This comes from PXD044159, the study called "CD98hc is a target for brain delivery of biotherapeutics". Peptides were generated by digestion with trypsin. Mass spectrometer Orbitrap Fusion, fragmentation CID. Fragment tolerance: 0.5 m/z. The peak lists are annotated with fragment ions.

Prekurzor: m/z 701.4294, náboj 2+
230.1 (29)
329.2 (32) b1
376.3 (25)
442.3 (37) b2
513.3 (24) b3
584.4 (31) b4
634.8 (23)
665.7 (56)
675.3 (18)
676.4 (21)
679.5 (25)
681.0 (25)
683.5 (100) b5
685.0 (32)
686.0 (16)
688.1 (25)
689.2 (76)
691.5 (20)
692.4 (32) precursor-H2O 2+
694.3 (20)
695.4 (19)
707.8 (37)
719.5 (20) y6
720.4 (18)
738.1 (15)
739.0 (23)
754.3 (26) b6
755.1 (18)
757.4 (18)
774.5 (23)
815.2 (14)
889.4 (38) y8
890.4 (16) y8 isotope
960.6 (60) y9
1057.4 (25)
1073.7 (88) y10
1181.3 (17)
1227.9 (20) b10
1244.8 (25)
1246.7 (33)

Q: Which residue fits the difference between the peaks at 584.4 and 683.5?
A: gap=99.1; residue=valine (V); residue mass=99.1

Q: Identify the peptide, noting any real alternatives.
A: [TMT6plex]-VLAAVAC[Carbamidomethyl]TVLR, 0.99

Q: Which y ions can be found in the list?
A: y6, y8, y9 and y10.